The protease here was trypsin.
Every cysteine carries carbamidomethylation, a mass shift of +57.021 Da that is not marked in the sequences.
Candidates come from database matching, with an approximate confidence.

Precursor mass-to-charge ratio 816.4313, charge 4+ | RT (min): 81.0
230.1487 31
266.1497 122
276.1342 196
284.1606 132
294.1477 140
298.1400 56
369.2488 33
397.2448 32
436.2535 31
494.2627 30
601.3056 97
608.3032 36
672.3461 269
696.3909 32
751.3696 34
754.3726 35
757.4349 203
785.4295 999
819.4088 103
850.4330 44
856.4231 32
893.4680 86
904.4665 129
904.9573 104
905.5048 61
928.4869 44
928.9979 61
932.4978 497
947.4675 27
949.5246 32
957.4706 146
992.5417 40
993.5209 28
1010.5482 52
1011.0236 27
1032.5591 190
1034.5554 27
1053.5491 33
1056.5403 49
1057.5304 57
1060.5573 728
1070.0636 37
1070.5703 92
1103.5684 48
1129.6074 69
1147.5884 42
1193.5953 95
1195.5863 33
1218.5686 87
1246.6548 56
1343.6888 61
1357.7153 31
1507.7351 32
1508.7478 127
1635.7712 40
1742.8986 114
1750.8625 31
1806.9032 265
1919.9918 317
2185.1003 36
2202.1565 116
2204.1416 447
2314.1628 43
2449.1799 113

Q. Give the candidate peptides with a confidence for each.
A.
* FRAPEALFQPSVLGLESGGIHVTTFNSIM[+15.9949]K | 99%

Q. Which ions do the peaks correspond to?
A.
y2-CH4SO 230.1487
int. PSV-H2O 266.1497
int. FQ 276.1342
int. PSV 284.1606
y2 294.1477
int. APE 298.1400
int. PSVL 397.2448
y4 494.2627
b5 601.3056
y5 608.3032
b6 672.3461
a7 757.4349
b7 785.4295
y7 856.4231
y8-CH4SO 893.4680
b8 932.4978
y8 957.4706
y9-CH4SO 992.5417
a9 1032.5591
y20^2 1053.5491
y9 1056.5403
b9 1060.5573
y10 1193.5953
y17-CH4SO 1742.8986
y17 1806.9032
y18 1919.9918
y22-NH3 2314.1628

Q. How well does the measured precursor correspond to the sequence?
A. Referenced to the computed m/z of 816.4287, the error is +3.2 ppm.

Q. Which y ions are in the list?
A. y2, y4, y5, y7, y8, y9, y10, y17, y18 and y20.